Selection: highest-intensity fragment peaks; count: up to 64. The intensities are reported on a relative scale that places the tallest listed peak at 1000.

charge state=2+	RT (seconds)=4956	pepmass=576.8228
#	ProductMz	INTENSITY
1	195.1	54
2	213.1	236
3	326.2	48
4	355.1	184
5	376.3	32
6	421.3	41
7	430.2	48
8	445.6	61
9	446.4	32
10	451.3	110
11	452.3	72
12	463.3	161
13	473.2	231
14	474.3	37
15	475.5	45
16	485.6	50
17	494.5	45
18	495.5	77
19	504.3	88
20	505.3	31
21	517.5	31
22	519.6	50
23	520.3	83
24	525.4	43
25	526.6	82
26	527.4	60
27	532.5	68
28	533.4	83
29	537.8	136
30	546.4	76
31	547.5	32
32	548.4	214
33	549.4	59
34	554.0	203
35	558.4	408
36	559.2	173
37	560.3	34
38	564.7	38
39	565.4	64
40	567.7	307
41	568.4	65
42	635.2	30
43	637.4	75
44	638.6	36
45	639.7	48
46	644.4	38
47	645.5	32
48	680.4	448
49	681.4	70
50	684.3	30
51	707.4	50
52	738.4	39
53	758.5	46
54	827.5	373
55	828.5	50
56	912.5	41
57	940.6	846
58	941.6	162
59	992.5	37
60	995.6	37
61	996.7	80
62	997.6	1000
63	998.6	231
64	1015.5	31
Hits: {"[TMTpro]-FLDFIGH": "99%"}
PTMs: a TMTpro tag on the N-terminus
Theoretical neutral mass: 1151.6300 Da
Mass error: +0.9 ppm
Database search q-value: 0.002
Protein's organism: Homo sapiens
Residues the ladder does not order: none
Annotation:
195.1: y2-18
213.1: y2
326.2: y3
452.3: b1
473.2: y4
474.3: y4 13C
565.4: b2
567.7: precursor-18^2+
680.4: b3
681.4: b3 13C
827.5: b4
828.5: b4 13C
912.5: a5
940.6: b5
941.6: b5 13C
997.6: b6
998.6: b6 13C

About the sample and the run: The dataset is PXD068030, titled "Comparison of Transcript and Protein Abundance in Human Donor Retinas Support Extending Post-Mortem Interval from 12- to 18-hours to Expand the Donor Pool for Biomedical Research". Material from Homo sapiens was analysed. Conditions of this sample: material: retina (macular punch inferior to fovea); mixed in multiplex: post-mortem interval 12 h and 18 h, 7 donors; fraction: high pH fraction 30% acetonitrile. Protease: trypsin. Run on Orbitrap Eclipse, fragmented with CID. Fragment m/z values are accurate only to about 0.5.